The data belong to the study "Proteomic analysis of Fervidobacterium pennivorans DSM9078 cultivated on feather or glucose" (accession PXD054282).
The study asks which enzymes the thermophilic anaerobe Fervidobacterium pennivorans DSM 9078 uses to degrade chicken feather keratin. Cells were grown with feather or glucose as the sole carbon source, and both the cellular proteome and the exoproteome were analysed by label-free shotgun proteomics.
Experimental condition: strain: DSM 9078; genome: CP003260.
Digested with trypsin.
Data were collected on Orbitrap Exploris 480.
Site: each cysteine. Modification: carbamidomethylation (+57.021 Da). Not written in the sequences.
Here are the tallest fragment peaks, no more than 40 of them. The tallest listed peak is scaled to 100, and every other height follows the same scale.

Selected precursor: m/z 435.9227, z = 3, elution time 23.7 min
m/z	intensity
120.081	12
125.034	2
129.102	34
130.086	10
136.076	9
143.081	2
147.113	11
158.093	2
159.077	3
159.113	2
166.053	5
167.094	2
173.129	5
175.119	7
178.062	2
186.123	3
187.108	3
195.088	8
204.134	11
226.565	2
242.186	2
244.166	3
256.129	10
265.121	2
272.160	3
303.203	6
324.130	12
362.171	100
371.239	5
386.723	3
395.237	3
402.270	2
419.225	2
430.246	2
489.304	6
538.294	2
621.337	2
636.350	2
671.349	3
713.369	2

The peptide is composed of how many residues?
Peptide length = 12 residues.

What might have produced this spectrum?
KLKENGFSVVGK, 99%

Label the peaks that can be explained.
Imm-F: 120.081
y1-H2O: 129.102
y1-NH3: 130.086
y1: 147.113
y2-H2O: 186.123
y2-NH3: 187.108
y2: 204.134
b2: 242.186
y3: 303.203
y4: 402.270
parent-NH3+++: 430.246
y5: 489.304

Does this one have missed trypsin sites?
After K1 and K3; 2 in total.

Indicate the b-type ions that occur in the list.
b2.

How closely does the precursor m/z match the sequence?
Compared with the calculated m/z (435.9224), the error amounts to +0.8 ppm.

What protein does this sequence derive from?
Glutamyl-tRNA(Gln) amidotransferase subunit A (gatA, H9UEJ7), residues 96 to 107.